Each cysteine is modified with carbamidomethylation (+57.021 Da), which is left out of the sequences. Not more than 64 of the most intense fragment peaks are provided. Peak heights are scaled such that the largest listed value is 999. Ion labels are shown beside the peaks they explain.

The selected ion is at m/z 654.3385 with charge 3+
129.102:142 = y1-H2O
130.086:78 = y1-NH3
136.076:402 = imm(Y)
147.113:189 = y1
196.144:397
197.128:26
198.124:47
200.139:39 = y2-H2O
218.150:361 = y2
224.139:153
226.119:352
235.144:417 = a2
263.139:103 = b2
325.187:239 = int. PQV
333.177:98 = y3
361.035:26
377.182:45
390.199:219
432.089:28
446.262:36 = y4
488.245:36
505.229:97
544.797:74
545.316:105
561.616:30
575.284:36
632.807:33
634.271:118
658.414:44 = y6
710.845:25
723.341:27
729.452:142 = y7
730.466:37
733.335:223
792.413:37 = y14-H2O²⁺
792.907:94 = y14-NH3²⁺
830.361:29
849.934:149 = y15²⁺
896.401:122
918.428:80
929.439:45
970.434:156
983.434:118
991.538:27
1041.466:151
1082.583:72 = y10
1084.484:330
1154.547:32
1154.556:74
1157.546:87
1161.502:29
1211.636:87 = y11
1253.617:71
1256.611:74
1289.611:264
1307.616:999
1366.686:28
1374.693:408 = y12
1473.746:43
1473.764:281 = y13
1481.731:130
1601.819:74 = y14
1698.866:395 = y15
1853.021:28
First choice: VYPQVYESEHALVIDAK
P(correct): 99%
Monoisotopic mass: 1959.9942 Da; Precursor mass error: -0.3 ppm; Bonds covered: 12 of 16; Precursor neutral mass: 1959.994 Da

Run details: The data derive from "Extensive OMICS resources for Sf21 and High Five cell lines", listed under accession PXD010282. Species in the dataset: Spodoptera frugiperda and Trichoplusia ni. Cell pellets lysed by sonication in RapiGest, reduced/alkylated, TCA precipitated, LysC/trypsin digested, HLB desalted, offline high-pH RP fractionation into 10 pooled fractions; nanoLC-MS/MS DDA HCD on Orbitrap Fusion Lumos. Sample conditions: strain: High Five; material: cells; extract: tryptic peptides, high pH reversed-phase prefractionated; method: MaxQuant Andromeda peak list, HCD FTMS. Protein digestion was performed with trypsin. Note that fragments of known charge are reported as if singly charged.